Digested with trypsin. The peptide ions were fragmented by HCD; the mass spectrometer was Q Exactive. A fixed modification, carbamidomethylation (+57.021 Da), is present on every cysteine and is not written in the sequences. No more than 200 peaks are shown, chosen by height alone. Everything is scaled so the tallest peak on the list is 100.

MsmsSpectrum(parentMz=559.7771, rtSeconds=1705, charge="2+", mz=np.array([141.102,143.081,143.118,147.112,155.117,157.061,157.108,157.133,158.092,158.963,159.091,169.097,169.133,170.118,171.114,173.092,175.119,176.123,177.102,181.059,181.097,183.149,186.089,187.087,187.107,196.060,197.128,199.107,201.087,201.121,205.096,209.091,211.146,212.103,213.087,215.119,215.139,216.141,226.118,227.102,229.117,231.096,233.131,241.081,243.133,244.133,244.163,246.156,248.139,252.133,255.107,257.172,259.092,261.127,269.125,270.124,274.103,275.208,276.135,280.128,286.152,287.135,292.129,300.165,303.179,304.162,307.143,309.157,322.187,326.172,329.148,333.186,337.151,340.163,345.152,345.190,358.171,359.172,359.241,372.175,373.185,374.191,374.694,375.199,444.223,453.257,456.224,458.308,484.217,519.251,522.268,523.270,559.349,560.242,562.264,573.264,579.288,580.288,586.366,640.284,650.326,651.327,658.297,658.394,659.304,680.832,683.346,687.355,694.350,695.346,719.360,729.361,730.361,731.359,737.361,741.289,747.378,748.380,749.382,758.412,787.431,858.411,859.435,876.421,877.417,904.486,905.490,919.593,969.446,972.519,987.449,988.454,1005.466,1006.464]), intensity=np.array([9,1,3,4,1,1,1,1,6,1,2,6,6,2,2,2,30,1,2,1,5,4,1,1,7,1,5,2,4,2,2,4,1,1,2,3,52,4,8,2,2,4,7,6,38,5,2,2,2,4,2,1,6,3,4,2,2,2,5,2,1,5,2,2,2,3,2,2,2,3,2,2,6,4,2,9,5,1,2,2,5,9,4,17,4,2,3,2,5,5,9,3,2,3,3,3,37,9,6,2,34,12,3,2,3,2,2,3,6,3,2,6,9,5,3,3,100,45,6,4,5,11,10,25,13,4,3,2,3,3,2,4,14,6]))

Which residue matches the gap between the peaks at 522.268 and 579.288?
The peaks are 57.020 apart, matching glycine (G) with residue mass 57.021.

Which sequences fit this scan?
IEEPAGFAER, probability 99%

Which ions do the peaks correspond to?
[(175.12, "y1"), (304.16, "y2"), (375.20, "y3"), (522.27, "y4"), (579.29, "y5"), (650.33, "y6"), (747.38, "y7"), (374.19, "y7++"), (876.42, "y8"), (1005.47, "y9"), (243.13, "b2"), (372.18, "b3"), (157.11, "y1-H2O"), (158.09, "y1-NH3"), (286.15, "y2-H2O"), (287.14, "y2-NH3"), (358.17, "y3-NH3"), (562.26, "y5-NH3"), (729.36, "y7-H2O"), (858.41, "y8-H2O"), (987.45, "y9-H2O"), (215.14, "a2"), (141.10, "PA-CO internal"), (169.10, "PA internal"), (173.09, "AE-CO internal"), (177.10, "GF-CO internal"), (199.11, "EP-CO internal"), (201.09, "AE internal"), (205.10, "GF internal"), (209.09, "EP-H2O internal"), (226.12, "PAG internal"), (227.10, "EP internal"), (231.10, "EE-CO internal"), (241.08, "EE-H2O internal"), (259.09, "EE internal"), (276.14, "AGF internal"), (373.19, "PAGF internal"), (444.22, "PAGFA internal"), (573.26, "PAGFAE internal"), (176.12, "y1 isotope"), (216.14, "a2 isotope"), (359.17, "y3-NH3 isotope"), (374.69, "y7++ isotope"), (523.27, "y4 isotope"), (580.29, "y5 isotope"), (651.33, "y6 isotope"), (748.38, "y7 isotope"), (749.38, "y7 2nd isotope"), (877.42, "y8 isotope"), (1006.46, "y9 isotope")]

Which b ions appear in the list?
b2 and b3.

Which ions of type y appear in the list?
y1, y2, y3, y4, y5, y6, y7, y8 and y9.

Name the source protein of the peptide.
Heat shock protein 90 (MMYC01_207924, A0A175VT02), residues 652 to 661.

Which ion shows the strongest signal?
m/z 747.378, ion y7, the last 7 residues (PAGFAER), charge 1+.